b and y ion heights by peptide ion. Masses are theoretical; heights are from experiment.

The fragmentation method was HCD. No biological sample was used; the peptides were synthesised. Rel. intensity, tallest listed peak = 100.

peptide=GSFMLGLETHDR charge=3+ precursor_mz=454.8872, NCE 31
145.0608 : 28 (b2)
175.1190 : 43 (y1)
214.1060 : 4 (y3^2)
264.6299 : 18 (y4^2)
290.1459 : 24 (y2)
292.1292 : 25 (b3)
329.1512 : 11 (y5^2)
385.6932 : 25 (y6^2)
414.2039 : 100 (y7^2)
423.1697 : 9 (b4)
427.2048 : 31 (y3)
470.7460 : 100 (y8^2)
528.2525 : 80 (y4)
536.2537 : 33 (b5)
536.2662 : 33 (y9^2)
593.2752 : 1 (b6)
609.8004 : 21 (y10^2)
653.3165 : 10 (y11^2)
657.2951 : 87 (y5)
770.3792 : 17 (y6)
827.4006 : 100 (y7)
940.4847 : 38 (y8)
1071.5251 : 1 (y9)

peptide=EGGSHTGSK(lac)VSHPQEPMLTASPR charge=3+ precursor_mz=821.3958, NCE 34
175.1190 : 84 (y1)
187.0713 : 29 (b2)
244.0928 : 9 (b3)
272.1717 : 13 (y2)
357.1461 : 22 (b8^2)
713.2849 : 24 (b8)
909.9074 : 9 (b17^2)
1001.5084 : 21 (y9)
1066.5312 : 12 (y19^2)
1110.0474 : 18 (y20^2)
1129.5670 : 21 (y10)
1138.5580 : 100 (y21^2)

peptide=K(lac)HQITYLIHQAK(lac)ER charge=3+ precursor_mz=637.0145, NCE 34
175.1190 : 59 (y1)
304.1616 : 14 (y2)
338.1823 : 78 (b2)
420.7198 : 49 (y6^2)
466.2408 : 21 (b3)
477.2618 : 9 (y7^2)
504.2776 : 10 (y3)
533.8038 : 6 (y8^2)
575.3148 : 52 (y4)
579.3250 : 6 (b4)
603.8351 : 7 (b9^2)
665.8593 : 15 (y10^2)
680.3726 : 10 (b5)
703.3734 : 74 (y5)
703.3830 : 74 (b11^2)
722.4014 : 12 (y11^2)
786.4307 : 12 (y12^2)
840.4323 : 100 (y6)
843.4359 : 26 (b6)
854.9601 : 10 (y13^2)
953.5163 : 28 (y7)
956.5200 : 34 (b7)
1066.6003 : 14 (y8)
1069.6040 : 18 (b8)
1229.6637 : 9 (y9)
1330.7114 : 17 (y10)

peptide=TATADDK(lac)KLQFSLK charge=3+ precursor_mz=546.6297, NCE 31
147.1128 : 61 (y1)
173.0921 : 37 (b2)
260.1969 : 100 (y2)
274.1397 : 3 (b3)
347.2289 : 6 (y3)
368.2236 : 2 (y6^2)
432.2711 : 3 (y7^2)
452.2245 : 1 (b8^2)
589.8426 : 3 (y9^2)
622.3559 : 11 (y5)
647.3561 : 9 (y10^2)
682.8746 : 8 (y11^2)
733.3985 : 27 (y12^2)
735.4399 : 8 (y6)
768.9171 : 3 (y13^2)
863.5349 : 8 (y7)
1063.6510 : 1 (y8)
1178.6780 : 1 (y9)

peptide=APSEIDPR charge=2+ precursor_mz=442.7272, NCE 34
169.0972 : 11 (b2)
175.1190 : 18 (y1)
256.1292 : 3 (b3)
272.1717 : 100 (y2)
315.1663 : 1 (y5^2)
385.1718 : 3 (b4)
387.1987 : 2 (y3)
407.2087 : 2 (y7^2)
498.2558 : 1 (b5)
500.2827 : 2 (y4)
613.2828 : 3 (b6)
629.3253 : 2 (y5)
716.3574 : 11 (y6)
813.4101 : 1 (y7)

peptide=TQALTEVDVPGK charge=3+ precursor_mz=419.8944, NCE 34
147.1128 : 30 (y1)
204.1343 : 100 (y2)
258.1448 : 6 (y5^2)
301.1506 : 18 (b3)
301.1870 : 5 (y3)
400.2554 : 8 (y4)
515.2824 : 24 (y5)

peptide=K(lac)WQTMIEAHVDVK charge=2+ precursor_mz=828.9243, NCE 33
147.1128 : 41 (y1)
246.1812 : 40 (y2)
361.2082 : 31 (y3)
387.2027 : 100 (b2)
460.2766 : 12 (y4)
515.2612 : 48 (b3)
597.3355 : 45 (y5)
599.2897 : 6 (b9^2)
616.3090 : 16 (b4)
668.3726 : 29 (y6)
797.4152 : 39 (y7)
910.4993 : 39 (y8)
989.4761 : 8 (b7)
1041.5398 : 41 (y9)
1142.5874 : 69 (y10)
1270.6460 : 49 (y11)

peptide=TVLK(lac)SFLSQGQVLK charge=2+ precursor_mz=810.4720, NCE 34
147.1128 : 19 (y1)
201.1234 : 68 (b2)
260.1969 : 13 (y2)
314.2074 : 36 (b3)
359.2653 : 10 (y3)
487.3239 : 3 (y4)
514.3235 : 5 (b4)
544.3453 : 26 (y5)
601.3555 : 2 (b5)
631.3430 : 1 (b11^2)
653.8719 : 2 (y11^2)
672.4039 : 11 (y6)
748.4240 : 2 (b6)
759.4359 : 51 (y7)
861.5081 : 1 (b7)
872.5200 : 33 (y8)
1019.5884 : 34 (y9)
1106.6205 : 100 (y10)
1306.7366 : 29 (y11)
1419.8206 : 15 (y12)

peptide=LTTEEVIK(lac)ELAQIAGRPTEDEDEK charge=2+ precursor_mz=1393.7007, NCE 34
147.1128 : 26 (y1)
215.1390 : 26 (b2)
276.1554 : 32 (y2)
391.1823 : 13 (y3)
445.2293 : 17 (b4)
520.2249 : 24 (y4)
574.2719 : 68 (b5)
635.2519 : 16 (y5)
673.3403 : 96 (b6)
786.4244 : 25 (b7)
962.3949 : 52 (y8)
986.5405 : 15 (b8)
1000.9922 : 12 (y17^2)
1115.5830 : 26 (b9)
1175.5175 : 69 (y10)
1246.5546 : 100 (y11)
1359.6387 : 46 (y12)
1487.6973 : 43 (y13)
1558.7344 : 78 (y14)
1671.8184 : 50 (y15)
1800.8610 : 46 (y16)

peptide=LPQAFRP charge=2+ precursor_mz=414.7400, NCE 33
116.0706 : 6 (y1)
211.1441 : 8 (b2)
272.1717 : 9 (y2)
309.6715 : 4 (y5^2)
339.2027 : 1 (b3)
358.1979 : 68 (y6^2)
419.2401 : 12 (y3)
490.2773 : 79 (y4)
618.3358 : 100 (y5)
715.3886 : 29 (y6)

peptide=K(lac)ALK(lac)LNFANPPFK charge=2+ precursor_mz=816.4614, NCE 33
147.1128 : 7 (y1)
272.1605 : 31 (b2)
294.1812 : 3 (y2)
385.2445 : 52 (b3)
391.2340 : 11 (y3)
488.2867 : 100 (y4)
585.3607 : 12 (b4)
602.3297 : 10 (y5)
673.3668 : 7 (y6)
698.4447 : 3 (b5)
820.4352 : 10 (y7)
934.4781 : 27 (y8)
1047.5621 : 42 (y9)
1144.6361 : 2 (b9)
1247.6783 : 19 (y10)
1360.7623 : 14 (y11)
1431.7994 : 4 (y12)

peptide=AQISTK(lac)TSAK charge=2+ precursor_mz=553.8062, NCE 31
147.1128 : 29 (y1)
200.1030 : 100 (b2)
218.1499 : 8 (y2)
305.1819 : 4 (y3)
313.1870 : 13 (b3)
351.1951 : 1 (b6^2)
397.7163 : 2 (y7^2)
400.2191 : 6 (b4)
406.2296 : 12 (y4)
445.2349 : 3 (b8^2)
501.2667 : 5 (b5)
606.3457 : 3 (y5)
701.3828 : 11 (b6)
707.3934 : 19 (y6)
794.4254 : 54 (y7)
907.5095 : 55 (y8)